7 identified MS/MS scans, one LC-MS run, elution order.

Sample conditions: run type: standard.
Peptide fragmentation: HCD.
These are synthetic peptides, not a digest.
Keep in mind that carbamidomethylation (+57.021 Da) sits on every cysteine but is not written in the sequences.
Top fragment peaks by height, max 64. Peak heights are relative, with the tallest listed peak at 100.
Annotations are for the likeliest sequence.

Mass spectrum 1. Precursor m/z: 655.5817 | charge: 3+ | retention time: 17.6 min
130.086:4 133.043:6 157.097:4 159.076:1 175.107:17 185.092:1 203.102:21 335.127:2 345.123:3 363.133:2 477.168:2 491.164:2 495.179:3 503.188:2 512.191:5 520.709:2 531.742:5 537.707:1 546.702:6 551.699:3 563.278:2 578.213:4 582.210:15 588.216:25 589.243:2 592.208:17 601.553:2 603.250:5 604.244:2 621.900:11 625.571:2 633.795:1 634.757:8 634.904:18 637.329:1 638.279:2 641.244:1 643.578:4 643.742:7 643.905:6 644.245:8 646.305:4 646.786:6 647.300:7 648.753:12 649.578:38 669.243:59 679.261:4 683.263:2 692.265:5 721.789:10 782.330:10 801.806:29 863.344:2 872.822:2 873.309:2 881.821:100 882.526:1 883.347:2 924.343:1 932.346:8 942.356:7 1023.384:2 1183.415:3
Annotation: 133.043 = immonium C(cam), 175.107 = a_2, 185.092 = b_2-H2O, 203.102 = b_2, 335.127 = y_5²⁺, 345.123 = b_3-H2O, 363.133 = b_3, 477.168 = y_3-H2O, 495.179 = y_3, 503.188 = b_8-H2O²⁺, 512.191 = b_8²⁺, 551.699 = y_8²⁺, 578.213 = int(TCCR), 582.210 = y_4, 588.216 = y_13³⁺, 592.208 = b_9²⁺, 621.900 = y_14³⁺, 643.742 = y_10²⁺, 644.245 = y_10²⁺ iso1, 648.753 = b_10²⁺, 649.578 = precursor-H2O³⁺, 669.243 = y_5, 679.261 = b_5, 683.263 = b_11-H2O²⁺, 692.265 = b_11²⁺, 721.789 = y_11²⁺, 782.330 = y_6, 801.806 = y_12²⁺, 863.344 = b_7, 872.822 = y_13-H2O²⁺, 873.309 = y_13-NH3²⁺, 881.821 = y_13²⁺, 924.343 = y_7-H2O, 932.346 = y_14²⁺, 942.356 = y_7, 1023.384 = b_8, 1183.415 = b_9
What it could be:
1. TTCCRPSCCISSCCR - 0.99

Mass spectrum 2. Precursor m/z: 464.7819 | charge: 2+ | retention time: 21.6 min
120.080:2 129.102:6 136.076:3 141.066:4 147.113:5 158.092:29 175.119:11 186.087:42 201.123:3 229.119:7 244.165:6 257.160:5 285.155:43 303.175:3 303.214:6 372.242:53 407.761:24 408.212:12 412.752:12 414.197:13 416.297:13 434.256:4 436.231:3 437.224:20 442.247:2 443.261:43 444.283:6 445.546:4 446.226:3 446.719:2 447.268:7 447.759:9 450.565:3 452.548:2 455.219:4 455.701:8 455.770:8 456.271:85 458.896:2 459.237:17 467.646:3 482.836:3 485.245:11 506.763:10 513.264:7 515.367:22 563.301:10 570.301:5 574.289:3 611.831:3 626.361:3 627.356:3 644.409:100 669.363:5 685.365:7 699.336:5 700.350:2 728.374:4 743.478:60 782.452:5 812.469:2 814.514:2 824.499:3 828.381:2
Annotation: 158.092 = a_2, 175.119 = y_1, 186.087 = b_2, 201.123 = int(VE-CO), 229.119 = int(VE), 257.160 = a_3, 285.155 = b_3, 303.214 = y_2, 372.242 = y_6²⁺, 407.761 = y_7²⁺, 414.197 = b_4, 416.297 = y_3, 456.271 = precursor-NH3²⁺, 513.264 = b_5, 515.367 = y_4, 644.409 = y_5, 743.478 = y_6, 814.514 = y_7
What it could be:
1. NAVEVLKR - 0.99

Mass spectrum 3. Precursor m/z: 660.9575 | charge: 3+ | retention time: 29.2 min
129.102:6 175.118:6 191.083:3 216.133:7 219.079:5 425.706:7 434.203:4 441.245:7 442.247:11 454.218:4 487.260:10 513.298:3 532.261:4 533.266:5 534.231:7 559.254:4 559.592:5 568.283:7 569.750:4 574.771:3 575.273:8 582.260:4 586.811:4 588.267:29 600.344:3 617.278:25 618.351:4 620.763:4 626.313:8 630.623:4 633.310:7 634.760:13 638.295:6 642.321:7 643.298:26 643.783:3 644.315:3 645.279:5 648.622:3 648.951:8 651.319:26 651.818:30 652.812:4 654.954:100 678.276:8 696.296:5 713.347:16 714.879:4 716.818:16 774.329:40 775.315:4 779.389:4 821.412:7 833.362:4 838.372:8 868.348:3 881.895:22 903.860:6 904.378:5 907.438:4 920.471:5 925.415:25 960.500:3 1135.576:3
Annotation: 175.118 = y_1, 191.083 = a_2, 216.133 = int(SK), 219.079 = b_2, 425.706 = y_7²⁺, 434.203 = b_4, 454.218 = y_8²⁺, 534.231 = y_9²⁺, 559.254 = y_14³⁺, 559.592 = y_14³⁺ iso1, 569.750 = y_10²⁺, 588.267 = y_15³⁺, 617.278 = y_16³⁺, 626.313 = y_5, 634.760 = b_11²⁺, 654.954 = precursor-H2O³⁺, 678.276 = b_12²⁺, 696.296 = b_6, 713.347 = y_6, 716.818 = y_12²⁺, 774.329 = y_13²⁺, 775.315 = b_14²⁺, 838.372 = y_14²⁺, 868.348 = b_15²⁺, 881.895 = y_15²⁺, 903.860 = b_16²⁺, 907.438 = y_8, 925.415 = y_16²⁺
What it could be:
1. MSSKDFFACGHSGHWAR - 0.99

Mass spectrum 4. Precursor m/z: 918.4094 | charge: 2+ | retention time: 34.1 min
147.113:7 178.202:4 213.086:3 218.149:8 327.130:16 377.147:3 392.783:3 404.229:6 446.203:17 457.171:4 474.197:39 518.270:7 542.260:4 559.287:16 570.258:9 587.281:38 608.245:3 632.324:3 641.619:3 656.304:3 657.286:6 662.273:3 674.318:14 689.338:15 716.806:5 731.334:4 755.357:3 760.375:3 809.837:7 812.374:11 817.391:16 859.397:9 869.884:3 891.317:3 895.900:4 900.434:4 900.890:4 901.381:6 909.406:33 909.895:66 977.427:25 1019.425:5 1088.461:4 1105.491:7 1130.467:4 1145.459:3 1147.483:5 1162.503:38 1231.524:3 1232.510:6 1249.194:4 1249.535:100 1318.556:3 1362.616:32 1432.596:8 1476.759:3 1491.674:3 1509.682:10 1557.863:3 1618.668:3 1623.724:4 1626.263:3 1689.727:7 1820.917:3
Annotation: 147.113 = y_1, 213.086 = b_2, 218.149 = y_2, 327.130 = b_3, 377.147 = int(DNF), 404.229 = y_3, 446.203 = a_4, 457.171 = b_4-NH3, 474.197 = b_4, 518.270 = y_4, 559.287 = a_5, 570.258 = b_5-NH3, 587.281 = b_5, 632.324 = y_5, 656.304 = b_6-H2O, 657.286 = b_6-NH3, 674.318 = b_6, 689.338 = y_6, 731.334 = b_7, 755.357 = y_14²⁺, 760.375 = y_7, 812.374 = y_15²⁺, 817.391 = y_8, 859.397 = b_8, 869.884 = y_16²⁺, 909.406 = precursor-H2O²⁺, 909.895 = precursor-NH3²⁺, 977.427 = y_9, 1019.425 = b_9, 1088.461 = y_10-NH3, 1105.491 = y_10, 1130.467 = b_11-NH3, 1147.483 = b_11, 1162.503 = y_11, 1231.524 = y_12-H2O, 1232.510 = y_12-NH3, 1249.535 = y_12, 1318.556 = b_13, 1362.616 = y_13, 1432.596 = b_14, 1491.674 = y_14-H2O, 1509.682 = y_14, 1618.668 = b_15, 1623.724 = y_15, 1689.727 = b_16
What it could be:
1. PDNFISGQCGAGNNWAK - 0.99

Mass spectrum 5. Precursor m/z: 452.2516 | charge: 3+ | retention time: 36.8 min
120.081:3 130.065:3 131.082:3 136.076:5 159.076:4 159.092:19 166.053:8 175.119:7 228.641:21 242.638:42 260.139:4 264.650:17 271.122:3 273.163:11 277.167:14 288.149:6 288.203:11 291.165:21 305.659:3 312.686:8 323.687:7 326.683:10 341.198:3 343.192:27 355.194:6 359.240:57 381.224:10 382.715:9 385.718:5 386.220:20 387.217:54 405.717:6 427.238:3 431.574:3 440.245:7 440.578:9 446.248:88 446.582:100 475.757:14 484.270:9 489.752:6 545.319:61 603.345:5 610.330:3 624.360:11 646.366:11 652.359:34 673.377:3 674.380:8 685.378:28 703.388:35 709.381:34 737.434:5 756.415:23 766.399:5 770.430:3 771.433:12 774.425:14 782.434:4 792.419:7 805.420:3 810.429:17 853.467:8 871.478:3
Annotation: 131.082 = int(GT-CO), 159.076 = int(GT), 159.092 = immonium W, 175.119 = y_1, 242.638 = b_4²⁺, 264.650 = y_4-NH3²⁺, 271.122 = b_2-NH3, 273.163 = y_4²⁺, 288.149 = b_2, 288.203 = y_2, 291.165 = b_5²⁺, 323.687 = y_5²⁺, 326.683 = b_6²⁺, 343.192 = y_6-H2O²⁺, 355.194 = b_7²⁺, 359.240 = y_3, 387.217 = b_3, 405.717 = b_8²⁺, 427.238 = y_8-H2O²⁺, 446.248 = precursor-H2O³⁺, 446.582 = precursor-H2O³⁺ iso1, 484.270 = b_4, 489.752 = b_9-H2O²⁺, 545.319 = y_4, 603.345 = y_11-H2O²⁺, 646.366 = y_5, 652.359 = b_6, 685.378 = y_6-H2O, 703.388 = y_6, 709.381 = b_7, 756.415 = y_7-H2O, 774.425 = y_7, 782.434 = a_8, 792.419 = b_8-H2O, 810.429 = b_8, 853.467 = y_8-H2O, 871.478 = y_8
What it could be:
1. MRVPPAGTWALR - 0.99

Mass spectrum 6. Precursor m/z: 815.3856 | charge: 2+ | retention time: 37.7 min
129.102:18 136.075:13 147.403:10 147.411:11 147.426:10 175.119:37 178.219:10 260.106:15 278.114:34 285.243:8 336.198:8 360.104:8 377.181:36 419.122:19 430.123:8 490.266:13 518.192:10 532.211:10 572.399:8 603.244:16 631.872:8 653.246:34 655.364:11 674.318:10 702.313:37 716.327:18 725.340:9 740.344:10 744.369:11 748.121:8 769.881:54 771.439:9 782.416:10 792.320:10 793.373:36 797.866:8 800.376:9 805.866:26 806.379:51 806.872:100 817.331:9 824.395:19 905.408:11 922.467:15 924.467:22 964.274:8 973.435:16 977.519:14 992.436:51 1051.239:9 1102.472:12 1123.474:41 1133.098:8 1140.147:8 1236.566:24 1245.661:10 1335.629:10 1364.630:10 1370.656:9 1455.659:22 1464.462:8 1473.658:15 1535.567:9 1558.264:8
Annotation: 136.075 = immonium Y, 175.119 = y_1, 260.106 = b_2-H2O, 278.114 = b_2, 377.181 = b_3, 490.266 = b_4, 653.246 = y_5, 725.340 = y_12-NH3²⁺, 792.320 = y_6-NH3, 806.379 = precursor-H2O²⁺, 806.872 = precursor-NH3²⁺, 905.408 = y_7-NH3, 977.519 = b_8, 992.436 = y_8-NH3, 1123.474 = y_9-NH3, 1236.566 = y_10-NH3, 1335.629 = y_11-NH3, 1455.659 = b_12
What it could be:
1. YNVLMSLRGCTCR - 0.90

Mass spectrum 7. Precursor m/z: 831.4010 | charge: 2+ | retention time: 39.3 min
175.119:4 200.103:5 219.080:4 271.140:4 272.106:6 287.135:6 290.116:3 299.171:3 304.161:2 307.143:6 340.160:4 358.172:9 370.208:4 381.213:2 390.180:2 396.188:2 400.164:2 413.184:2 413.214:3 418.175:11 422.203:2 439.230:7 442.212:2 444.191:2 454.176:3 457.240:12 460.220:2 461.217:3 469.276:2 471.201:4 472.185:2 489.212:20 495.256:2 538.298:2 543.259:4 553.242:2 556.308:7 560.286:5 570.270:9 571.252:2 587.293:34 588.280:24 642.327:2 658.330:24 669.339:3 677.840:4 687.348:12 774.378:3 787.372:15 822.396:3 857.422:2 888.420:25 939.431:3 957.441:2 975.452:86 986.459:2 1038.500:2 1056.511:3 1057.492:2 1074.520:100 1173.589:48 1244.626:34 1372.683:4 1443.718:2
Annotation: 175.119 = y_1, 200.103 = int(AQ), 219.080 = b_2, 271.140 = int(AQA), 272.106 = b_3-H2O, 287.135 = y_2-NH3, 290.116 = b_3, 299.171 = int(QAV), 304.161 = y_2, 358.172 = int(SAQA), 370.208 = int(AQAV), 390.180 = a_4, 400.164 = b_4-H2O, 413.184 = int(PWE), 418.175 = b_4, 461.217 = a_5, 471.201 = b_5-H2O, 472.185 = b_5-NH3, 489.212 = b_5, 560.286 = a_6, 570.270 = b_6-H2O, 571.252 = b_6-NH3, 587.293 = y_4, 588.280 = b_6, 658.330 = y_5, 669.339 = b_7-H2O, 677.840 = y_12-H2O²⁺, 687.348 = b_7, 774.378 = b_8, 787.372 = y_6, 822.396 = precursor-H2O²⁺, 857.422 = b_9-H2O, 888.420 = y_7, 957.441 = y_8-H2O, 975.452 = y_8, 986.459 = b_10-H2O, 1056.511 = y_9-H2O, 1057.492 = b_11-H2O, 1074.520 = y_9, 1173.589 = y_10, 1244.626 = y_11, 1372.683 = y_12, 1443.718 = y_13
What it could be:
1. MSAQAVVSTEAPWER - 0.99